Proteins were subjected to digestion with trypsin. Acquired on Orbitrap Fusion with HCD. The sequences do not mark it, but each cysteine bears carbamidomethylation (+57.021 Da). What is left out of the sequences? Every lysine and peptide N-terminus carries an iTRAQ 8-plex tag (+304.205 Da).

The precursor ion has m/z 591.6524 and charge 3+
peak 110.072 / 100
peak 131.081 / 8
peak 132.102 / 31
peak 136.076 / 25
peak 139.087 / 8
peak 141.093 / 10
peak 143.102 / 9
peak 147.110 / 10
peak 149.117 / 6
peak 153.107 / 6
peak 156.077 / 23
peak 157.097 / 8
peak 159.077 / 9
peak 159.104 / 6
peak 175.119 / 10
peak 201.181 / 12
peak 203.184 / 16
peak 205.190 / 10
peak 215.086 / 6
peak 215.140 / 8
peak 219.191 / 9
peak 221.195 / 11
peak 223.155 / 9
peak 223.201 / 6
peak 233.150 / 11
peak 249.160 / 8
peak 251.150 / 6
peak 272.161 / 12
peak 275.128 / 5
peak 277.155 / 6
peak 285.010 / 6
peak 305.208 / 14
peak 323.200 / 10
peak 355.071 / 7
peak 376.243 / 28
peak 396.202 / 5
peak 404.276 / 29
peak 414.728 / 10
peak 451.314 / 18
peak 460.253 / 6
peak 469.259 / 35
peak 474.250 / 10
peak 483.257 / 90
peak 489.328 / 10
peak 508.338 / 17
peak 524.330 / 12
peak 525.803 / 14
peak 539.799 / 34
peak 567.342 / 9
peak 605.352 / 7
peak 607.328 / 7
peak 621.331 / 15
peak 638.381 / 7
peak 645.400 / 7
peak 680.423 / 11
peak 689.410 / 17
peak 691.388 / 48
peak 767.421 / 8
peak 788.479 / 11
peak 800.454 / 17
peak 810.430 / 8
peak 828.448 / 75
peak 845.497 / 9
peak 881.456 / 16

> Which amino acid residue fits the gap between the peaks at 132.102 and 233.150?
The separation is 101.048, consistent with threonine (T) at residue mass 101.048.

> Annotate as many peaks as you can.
[(132.10, "y1"), (233.15, "y2"), (376.24, "b1"), (489.33, "b2"), (691.39, "b4"), (828.45, "b5"), (414.73, "b5 2+"), (483.26, "b6 2+"), (539.80, "b7 2+"), (621.33, "b8 2+"), (215.14, "y2-H2O"), (272.16, "y3-H2O"), (810.43, "b5-H2O"), (474.25, "b6-H2O 2+"), (800.45, "a5"), (131.08, "internal GT-CO"), (159.08, "internal GT"), (223.16, "internal HI-CO"), (249.16, "internal IY-CO"), (251.15, "internal HI"), (277.16, "internal IY"), (110.07, "Imm-H"), (136.08, "Imm-Y")]

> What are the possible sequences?
ALSDHHIYLEGTL [near certain]

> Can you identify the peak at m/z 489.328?
At m/z 489.328 the ion is b2, which denotes the first 2 residues (AL), charge 1+.

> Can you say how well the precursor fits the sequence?
By calculation the m/z is 591.6543, which means an error of -3.3 ppm.